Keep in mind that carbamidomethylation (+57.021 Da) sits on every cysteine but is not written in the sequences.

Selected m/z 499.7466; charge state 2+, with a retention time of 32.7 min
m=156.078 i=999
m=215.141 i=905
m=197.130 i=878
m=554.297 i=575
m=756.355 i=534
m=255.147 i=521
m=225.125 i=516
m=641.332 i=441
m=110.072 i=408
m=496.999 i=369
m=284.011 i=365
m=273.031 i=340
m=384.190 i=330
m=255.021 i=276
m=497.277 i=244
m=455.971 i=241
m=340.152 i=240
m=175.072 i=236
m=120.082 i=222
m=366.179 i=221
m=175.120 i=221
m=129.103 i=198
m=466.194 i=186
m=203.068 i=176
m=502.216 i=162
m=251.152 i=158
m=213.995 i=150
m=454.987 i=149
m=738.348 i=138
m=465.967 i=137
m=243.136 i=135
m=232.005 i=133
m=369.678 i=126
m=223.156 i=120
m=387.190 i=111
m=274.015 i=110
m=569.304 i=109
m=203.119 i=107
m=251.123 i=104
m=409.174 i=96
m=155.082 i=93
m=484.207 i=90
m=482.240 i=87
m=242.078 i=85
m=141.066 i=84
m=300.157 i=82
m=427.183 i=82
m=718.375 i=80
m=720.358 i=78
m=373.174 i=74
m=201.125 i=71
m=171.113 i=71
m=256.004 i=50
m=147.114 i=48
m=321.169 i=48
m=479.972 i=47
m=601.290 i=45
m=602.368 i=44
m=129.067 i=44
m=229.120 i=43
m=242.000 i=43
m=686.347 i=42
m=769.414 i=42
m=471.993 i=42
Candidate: ELDSGLEVH
P(correct): 0.99
Other candidates: none in contention
Calculated mass: 997.4716 Da
Error: +7.0 ppm
Bonds covered: 7 of 8
Protein's organism: Homo sapiens
Residues whose order the peaks leave open: E1-L2
Marked peaks: 110.072 (immonium H), 156.078 (y1), 171.113 (int(GL)), 175.072 (int(DS-28)), 201.125 (int(LD-28)), 203.068 (int(DS)), 215.141 (a2), 225.125 (b2-18), 229.120 (int(LD)), 243.136 (b2), 255.147 (y2), 300.157 (int(GLE)), 321.169 (y6(2+)), 340.152 (b3-18), 366.179 (y3-18), 369.678 (y7-18(2+)), 373.174 (int(LDSG)), 384.190 (y3), 387.190 (int(SGLE)), 427.183 (b4-18), 484.207 (b5-18), 497.277 (y4), 502.216 (b5), 554.297 (y5), 641.332 (y6), 738.348 (y7-18), 756.355 (y7)

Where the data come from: The origin of the sample is Homo sapiens. Peptide fragmentation: HCD.